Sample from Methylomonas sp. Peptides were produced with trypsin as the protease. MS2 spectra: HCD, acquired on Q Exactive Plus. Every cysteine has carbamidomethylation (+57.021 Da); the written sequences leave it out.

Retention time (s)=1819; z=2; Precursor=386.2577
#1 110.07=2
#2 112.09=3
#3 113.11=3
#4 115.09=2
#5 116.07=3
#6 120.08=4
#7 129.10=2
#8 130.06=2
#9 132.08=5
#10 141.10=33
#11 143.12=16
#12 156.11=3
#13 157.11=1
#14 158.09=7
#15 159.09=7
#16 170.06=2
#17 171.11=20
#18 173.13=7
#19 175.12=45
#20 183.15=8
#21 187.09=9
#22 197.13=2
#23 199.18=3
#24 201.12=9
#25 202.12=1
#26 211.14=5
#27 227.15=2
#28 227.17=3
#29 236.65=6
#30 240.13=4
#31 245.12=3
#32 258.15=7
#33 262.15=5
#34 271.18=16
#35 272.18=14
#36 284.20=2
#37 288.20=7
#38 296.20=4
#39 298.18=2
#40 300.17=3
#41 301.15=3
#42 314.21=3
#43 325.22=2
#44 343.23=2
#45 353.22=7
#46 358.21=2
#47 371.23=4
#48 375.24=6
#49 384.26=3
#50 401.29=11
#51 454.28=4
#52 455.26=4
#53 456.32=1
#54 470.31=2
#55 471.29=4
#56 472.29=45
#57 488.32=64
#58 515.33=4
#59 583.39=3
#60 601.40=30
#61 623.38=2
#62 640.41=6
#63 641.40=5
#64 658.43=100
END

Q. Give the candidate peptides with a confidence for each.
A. LGLSLLR, highly likely, 95%

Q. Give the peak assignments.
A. {"immonium R-17": 112.09, "a2": 143.12, "y1-18": 157.11, "y1-17": 158.09, "b2": 171.11, "internal-LS-28": 173.13, "y1": 175.12, "internal-LL-28": 199.18, "internal-LS": 201.12, "internal-LL": 227.17, "internal-GLS-18": 240.13, "internal-GLS": 258.15, "y2-17": 271.18, "b3": 284.20, "y2": 288.20, "internal-LSL-18": 296.20, "internal-LSL": 314.21, "a4": 343.23, "b4-18": 353.22, "b4": 371.23, "y3-17": 384.26, "y3": 401.29, "y4-18": 470.31, "y4-17": 471.29, "y4": 488.32, "y5-18": 583.39, "y5": 601.40, "y6-18": 640.41, "y6-17": 641.40, "y6": 658.43}

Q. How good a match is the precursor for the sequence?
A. The calculated m/z is 386.2580, so the error is -0.7 ppm.

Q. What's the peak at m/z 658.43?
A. Ion y6 is the peak at m/z 658.43: the last 6 residues (GLSLLR), charge 1+.

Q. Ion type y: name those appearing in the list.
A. y1, y2, y3, y4, y5 and y6.